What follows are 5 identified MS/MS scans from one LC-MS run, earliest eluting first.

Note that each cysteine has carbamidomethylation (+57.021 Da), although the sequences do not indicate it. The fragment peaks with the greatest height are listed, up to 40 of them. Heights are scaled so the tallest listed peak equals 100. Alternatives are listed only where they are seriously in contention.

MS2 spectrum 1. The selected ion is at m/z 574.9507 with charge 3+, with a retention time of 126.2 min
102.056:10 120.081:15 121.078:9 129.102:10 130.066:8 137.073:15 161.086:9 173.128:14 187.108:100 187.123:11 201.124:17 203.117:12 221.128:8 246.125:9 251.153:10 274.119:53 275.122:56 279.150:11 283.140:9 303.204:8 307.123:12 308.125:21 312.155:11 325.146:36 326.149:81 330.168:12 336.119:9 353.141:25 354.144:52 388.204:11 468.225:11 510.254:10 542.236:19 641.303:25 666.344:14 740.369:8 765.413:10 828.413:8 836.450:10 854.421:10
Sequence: HGAEFVVESTGVFTDK
Chance of being right: 0.90
Elemental formula: C77H115N19O26
Monoisotopic mass: 1721.8261 Da
Share of listed intensity explained: 15%
Neutral mass: 1721.830 Da
Fragment matches:
102.056 10 imm(E)
120.081 15 imm(F)
121.078 9 n/a
129.102 10 y(1)-H2O
130.066 8 n/a
137.073 15 n/a
161.086 9 n/a
173.128 14 n/a
187.108 100 n/a
187.123 11 n/a
201.124 17 n/a
203.117 12 n/a
221.128 8 n/a
246.125 9 n/a
251.153 10 n/a
274.119 53 n/a
275.122 56 n/a
279.150 11 n/a
283.140 9 n/a
303.204 8 n/a
307.123 12 n/a
308.125 21 n/a
312.155 11 n/a
325.146 36 n/a
326.149 81 n/a
330.168 12 n/a
336.119 9 n/a
353.141 25 n/a
354.144 52 n/a
388.204 11 n/a
468.225 11 n/a
510.254 10 y(4)
542.236 19 b(5)
641.303 25 b(6)
666.344 14 y(6)
740.369 8 b(7)
765.413 10 n/a
828.413 8 n/a
836.450 10 n/a
854.421 10 y(8)

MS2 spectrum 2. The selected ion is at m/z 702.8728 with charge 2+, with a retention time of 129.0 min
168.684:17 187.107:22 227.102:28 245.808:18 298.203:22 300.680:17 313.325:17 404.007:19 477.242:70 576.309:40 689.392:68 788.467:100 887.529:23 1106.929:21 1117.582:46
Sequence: SSIDDVVLVGGSTR
Chance of being right: 0.90
Elemental formula: C58H101N17O23
Monoisotopic mass: 1403.7256 Da
Share of listed intensity explained: 66%
Neutral mass: 1403.731 Da
Fragment matches:
168.684 17 n/a
187.107 22 n/a
227.102 28 n/a
245.808 18 n/a
298.203 22 n/a
300.680 17 n/a
313.325 17 n/a
404.007 19 n/a
477.242 70 y(5)
576.309 40 y(6)
689.392 68 y(7)
788.467 100 y(8)
887.529 23 y(9)
1106.929 21 n/a
1117.582 46 y(11)

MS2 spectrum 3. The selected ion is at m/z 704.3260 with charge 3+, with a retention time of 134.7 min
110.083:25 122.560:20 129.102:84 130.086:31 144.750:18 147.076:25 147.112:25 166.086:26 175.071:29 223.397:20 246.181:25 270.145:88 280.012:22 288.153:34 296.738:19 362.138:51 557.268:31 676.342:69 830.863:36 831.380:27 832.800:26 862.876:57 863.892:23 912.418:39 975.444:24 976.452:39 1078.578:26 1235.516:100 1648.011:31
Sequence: SSIVM[+15.9949]DVKPWDDETDMVK
Chance of being right: 0.90
Elemental formula: C90H143N21O33S2
Monoisotopic mass: 2109.9599 Da
Share of listed intensity explained: 55%
Neutral mass: 2109.956 Da
Fragment matches:
110.083 25 n/a
122.560 20 n/a
129.102 84 y(1)-H2O
130.086 31 y(1)-NH3
144.750 18 n/a
147.076 25 a(2)
147.112 25 y(1)
166.086 26 n/a
175.071 29 b(2)
223.397 20 n/a
246.181 25 y(2)
270.145 88 b(3)-H2O
280.012 22 n/a
288.153 34 b(3)
296.738 19 n/a
362.138 51 VM[+15.9949]D internal
557.268 31 n/a
676.342 69 n/a
830.863 36 n/a
831.380 27 n/a
832.800 26 n/a
862.876 57 y(14)^2
863.892 23 n/a
912.418 39 y(15)^2
975.444 24 n/a
976.452 39 n/a
1078.578 26 n/a
1235.516 100 y(10)
1648.011 31 n/a

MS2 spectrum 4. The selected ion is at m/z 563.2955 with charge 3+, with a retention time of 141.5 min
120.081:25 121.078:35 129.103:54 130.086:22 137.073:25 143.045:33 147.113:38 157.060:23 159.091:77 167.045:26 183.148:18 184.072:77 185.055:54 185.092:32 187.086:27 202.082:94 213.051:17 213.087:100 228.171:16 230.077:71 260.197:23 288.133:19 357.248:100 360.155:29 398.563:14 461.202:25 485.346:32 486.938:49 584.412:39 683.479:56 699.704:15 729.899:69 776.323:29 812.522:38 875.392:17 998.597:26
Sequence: NDPDFTWEVVKPLK
Chance of being right: 0.99
Elemental formula: C79H118N18O23
Monoisotopic mass: 1686.8617 Da
Share of listed intensity explained: 75%
Neutral mass: 1686.865 Da
Fragment matches:
120.081 25 imm(F)
121.078 35 n/a
129.103 54 y(1)-H2O
130.086 22 y(1)-NH3
137.073 25 n/a
143.045 33 n/a
147.113 38 y(1)
157.060 23 n/a
159.091 77 imm(W)
167.045 26 n/a
183.148 18 n/a
184.072 77 n/a
185.055 54 n/a
185.092 32 DP-CO internal
187.086 27 n/a
202.082 94 a(2)
213.051 17 b(2)-NH3
213.087 100 DP internal
228.171 16 VK internal
230.077 71 b(2)
260.197 23 y(2)
288.133 19 TW internal
357.248 100 y(3)
360.155 29 PDF internal
398.563 14 n/a
461.202 25 PDFT internal
485.346 32 y(4)
486.938 49 y(12)^3
584.412 39 y(5)
683.479 56 y(6)
699.704 15 n/a
729.899 69 y(12)^2
776.323 29 PDFTWE internal
812.522 38 y(7)
875.392 17 n/a
998.597 26 y(8)

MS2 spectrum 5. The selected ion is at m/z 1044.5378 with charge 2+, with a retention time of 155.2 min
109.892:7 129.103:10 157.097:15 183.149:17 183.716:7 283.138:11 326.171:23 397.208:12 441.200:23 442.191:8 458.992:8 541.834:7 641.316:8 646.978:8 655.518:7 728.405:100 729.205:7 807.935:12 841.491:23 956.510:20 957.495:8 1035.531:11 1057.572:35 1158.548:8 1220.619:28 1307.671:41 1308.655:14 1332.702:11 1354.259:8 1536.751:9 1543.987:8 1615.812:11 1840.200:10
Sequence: GVAPIDDLSYTDIPNTQIR
Chance of being right: 0.90
Elemental formula: C91H146N24O32
Monoisotopic mass: 2087.0535 Da
Share of listed intensity explained: 67%
Neutral mass: 2087.061 Da
Fragment matches:
109.892 7 n/a
129.103 10 a(2)
157.097 15 b(2)
183.149 17 n/a
183.716 7 n/a
283.138 11 n/a
326.171 23 PID internal
397.208 12 APID internal
441.200 23 PIDD internal
442.191 8 n/a
458.992 8 n/a
541.834 7 n/a
641.316 8 PIDDLS internal
646.978 8 n/a
655.518 7 n/a
728.405 100 y(6)
729.205 7 n/a
807.935 12 n/a
841.491 23 y(7)
956.510 20 y(8)
957.495 8 y(17)-H2O^2
1035.531 11 parent-H2O^2
1057.572 35 y(9)
1158.548 8 n/a
1220.619 28 y(10)
1307.671 41 y(11)
1308.655 14 n/a
1332.702 11 n/a
1354.259 8 n/a
1536.751 9 n/a
1543.987 8 n/a
1615.812 11 n/a
1840.200 10 n/a

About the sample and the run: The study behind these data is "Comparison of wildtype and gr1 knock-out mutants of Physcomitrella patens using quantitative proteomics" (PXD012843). The sample analysed here came from Physcomitrium patens. Conditions of this sample: material: protonema; treatment: high light; time: 1 h; mixed genotypes: wild type background (plastid roGFP2 sensor line) and gr1 knockout. Enzymatic digestion was performed using trypsin. The instrument was Q Exactive, and the fragmentation method was HCD.